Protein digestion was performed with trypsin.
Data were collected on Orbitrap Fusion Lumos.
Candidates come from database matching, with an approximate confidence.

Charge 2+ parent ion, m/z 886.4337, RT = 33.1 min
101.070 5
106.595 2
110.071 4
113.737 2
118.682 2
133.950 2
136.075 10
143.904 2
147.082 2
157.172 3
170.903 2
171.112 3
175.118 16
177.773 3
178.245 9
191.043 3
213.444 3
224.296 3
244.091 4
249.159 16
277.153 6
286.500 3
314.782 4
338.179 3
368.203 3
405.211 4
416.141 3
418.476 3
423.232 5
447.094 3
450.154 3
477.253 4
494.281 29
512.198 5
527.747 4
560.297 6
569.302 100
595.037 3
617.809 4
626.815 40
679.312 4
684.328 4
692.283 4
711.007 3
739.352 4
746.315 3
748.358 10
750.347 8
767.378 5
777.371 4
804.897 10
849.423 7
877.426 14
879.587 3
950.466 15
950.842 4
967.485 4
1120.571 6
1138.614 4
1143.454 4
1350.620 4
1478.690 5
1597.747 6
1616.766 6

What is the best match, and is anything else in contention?
YLQDDGITVASDYRR (0.99)

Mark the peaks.
Imm-Q 101.070, Imm-Y 136.075, internal GI 171.112, y1 175.118, internal QD 244.091, a2 249.159, b2 277.153, b3 405.211, internal QDDG 416.141, y3-NH3 477.253, y3 494.281, y10-H2O(2+) 560.297, y10(2+) 569.302, y11-H2O(2+) 617.809, y11(2+) 626.815, y5-NH3 679.312, y12(2+) 684.328, b6 692.283, y13-H2O(2+) 739.352, y13(2+) 748.358, y6-NH3 750.347, y6 767.378, y14(2+) 804.897, y7-NH3 849.423, precursor-H2O(2+) 877.426, y8-NH3 950.466, y8 967.485, y10-NH3 1120.571, y12-NH3 1350.620, y13-NH3 1478.690, b14 1597.747